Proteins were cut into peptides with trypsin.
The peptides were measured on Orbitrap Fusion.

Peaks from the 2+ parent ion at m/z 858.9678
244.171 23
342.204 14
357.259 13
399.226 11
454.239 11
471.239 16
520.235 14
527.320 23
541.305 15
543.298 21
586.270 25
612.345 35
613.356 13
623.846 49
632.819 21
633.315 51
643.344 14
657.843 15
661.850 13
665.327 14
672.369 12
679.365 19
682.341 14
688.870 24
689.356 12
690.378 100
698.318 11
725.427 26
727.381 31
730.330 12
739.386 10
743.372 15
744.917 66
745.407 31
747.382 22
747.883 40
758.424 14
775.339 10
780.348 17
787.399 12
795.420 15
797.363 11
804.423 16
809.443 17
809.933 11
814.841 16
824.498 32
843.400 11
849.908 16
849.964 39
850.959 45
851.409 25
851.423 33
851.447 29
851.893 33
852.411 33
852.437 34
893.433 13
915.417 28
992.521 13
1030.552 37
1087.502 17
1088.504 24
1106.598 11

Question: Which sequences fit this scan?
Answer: VELEN[+0.9840]GHIVIAHISGK, near certain, 98%

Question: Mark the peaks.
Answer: b3 342.204, b4 471.239, y5 541.305, b5 586.270, y6 612.345, y12++ 623.846, y13-H2O++ 679.365, y7 725.427, y14++ 744.917, b7 780.348, y15++ 809.443, y8 824.498, precursor-H2O++ 849.964, b8 893.433

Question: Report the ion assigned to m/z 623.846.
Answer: What appears at m/z 623.846 is y12++, namely the last 12 residues (NGHIVIAHISGK), charge 2+.

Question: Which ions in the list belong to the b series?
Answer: b3, b4, b5, b7 and b8.

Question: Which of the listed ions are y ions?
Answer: y5, y6, y7, y8, y12, y14 and y15.

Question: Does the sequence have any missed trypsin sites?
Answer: None.